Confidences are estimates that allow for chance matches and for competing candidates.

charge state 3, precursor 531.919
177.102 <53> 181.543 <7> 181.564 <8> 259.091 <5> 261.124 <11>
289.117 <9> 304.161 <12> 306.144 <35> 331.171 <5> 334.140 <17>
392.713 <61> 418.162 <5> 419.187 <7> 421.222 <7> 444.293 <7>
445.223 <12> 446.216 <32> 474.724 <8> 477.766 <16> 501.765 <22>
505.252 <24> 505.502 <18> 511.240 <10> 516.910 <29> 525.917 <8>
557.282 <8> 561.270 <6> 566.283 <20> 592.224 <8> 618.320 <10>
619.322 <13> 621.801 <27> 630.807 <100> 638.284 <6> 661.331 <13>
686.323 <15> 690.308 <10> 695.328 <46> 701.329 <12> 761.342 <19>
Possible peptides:
- [Carbamidomethyl]-FEEEIKAEQEER [fair, 80%]
Neutral mass: 1592.735 Da
Fragment assignments:
ion	m/z
y2	304.161
y5	690.308
y6	761.342
y7^2+	445.223
y8^2+	501.765
y9^2+	566.283
y10^2+	630.807
y11^2+	695.328
b2	334.140
b4	592.224
y9-18^2+	557.282
y10-18^2+	621.801
y11-18^2+	686.323
a1	177.102
a2	306.144
precursor-18^3+	525.917
internal EE	259.091

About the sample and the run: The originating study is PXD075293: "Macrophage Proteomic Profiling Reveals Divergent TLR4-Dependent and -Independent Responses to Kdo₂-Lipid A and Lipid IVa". Species of origin: Mus musculus. Immortalized mouse bone-marrow-derived macrophages were stimulated with hexa-acylated Kdo2-lipid A or tetra-acylated lipid IVa extracellularly, by transfection, or by Pam3CSK4 priming followed by transfection (non-canonical inflammasome stimulation), and profiled by label-free proteomics. These runs are a pilot comparing acyloxyacyl hydrolase (AOAH) knockout and wild-type macrophages under double stimulation with Kdo2-lipid A. Conditions of this sample: strain: immortalized bone-marrow-derived macrophages (iBMDM); material: cells; genotype: wild type; treatment: Pam3CSK4 priming then transfected Kdo2-lipid A (double stimulation); time: 6 h priming then 24 h transfection. The proteins were cleaved with trypsin. Spectra were acquired by HCD fragmentation; the instrument was LTQ Orbitrap Elite.